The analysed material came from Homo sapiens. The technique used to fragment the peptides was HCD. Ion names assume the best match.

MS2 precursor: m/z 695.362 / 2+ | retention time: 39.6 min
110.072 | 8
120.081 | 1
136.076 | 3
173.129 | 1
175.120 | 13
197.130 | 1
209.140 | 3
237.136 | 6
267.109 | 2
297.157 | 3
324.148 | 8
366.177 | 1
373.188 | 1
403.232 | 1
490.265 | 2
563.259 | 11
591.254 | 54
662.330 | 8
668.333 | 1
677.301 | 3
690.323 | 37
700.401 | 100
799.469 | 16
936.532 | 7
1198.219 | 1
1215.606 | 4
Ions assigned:
110.072  imm H
175.120  y1+
197.130  int. VP
209.140  int. HV-CO
237.136  int. HV
267.109  int. EH
297.157  a3+
366.177  int. VEH
403.232  y3+
490.265  y4+
563.259  a5+
591.254  b5+
662.330  a6+
690.323  b6+
700.401  y6+
799.469  y7+
936.532  y8+
1215.606  b11+
Possible sequences: {"(pyro)-QNVEHVPLSLDR": "99%"}
Mods: cyclisation to pyroglutamate on the N-terminus | Formula: C60H96N18O20 | Backbone bonds with an ion: 6 of 11